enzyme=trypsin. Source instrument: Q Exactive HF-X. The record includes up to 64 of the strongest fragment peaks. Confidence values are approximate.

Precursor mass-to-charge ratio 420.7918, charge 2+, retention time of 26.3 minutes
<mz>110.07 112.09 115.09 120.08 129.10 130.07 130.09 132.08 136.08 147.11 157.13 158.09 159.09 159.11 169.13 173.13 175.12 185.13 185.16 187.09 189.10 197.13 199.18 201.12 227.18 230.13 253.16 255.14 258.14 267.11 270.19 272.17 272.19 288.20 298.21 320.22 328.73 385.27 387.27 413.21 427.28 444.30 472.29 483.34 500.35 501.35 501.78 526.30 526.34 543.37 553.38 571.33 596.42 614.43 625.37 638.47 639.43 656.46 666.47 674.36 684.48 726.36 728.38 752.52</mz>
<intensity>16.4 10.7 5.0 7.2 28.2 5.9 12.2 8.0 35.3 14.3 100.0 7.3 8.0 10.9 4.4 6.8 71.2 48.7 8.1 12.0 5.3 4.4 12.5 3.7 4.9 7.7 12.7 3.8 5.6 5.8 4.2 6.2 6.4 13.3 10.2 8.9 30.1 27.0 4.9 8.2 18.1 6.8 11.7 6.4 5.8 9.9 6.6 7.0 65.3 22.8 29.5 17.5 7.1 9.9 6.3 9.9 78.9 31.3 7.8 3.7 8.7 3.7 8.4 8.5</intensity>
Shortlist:
- AILIRVR	speculative, 30%
- IALVRLR	speculative, 20%
- AILVRLR	speculative, 10%
Labelled peaks for the leading candidate:
112.09,Imm-R-17
157.13,a2
158.09,y1-17
175.12,y1
185.13,b2
199.18,internal IL-28
227.18,internal IL
270.19,internal IR
272.19,y4(2+)
298.21,b3
320.22,y5-17(2+)
328.73,y5(2+)
385.27,y6(2+)
526.34,y4-17
543.37,y4
638.47,a6
639.43,y5-17
656.46,y5
666.47,b6
752.52,y6-17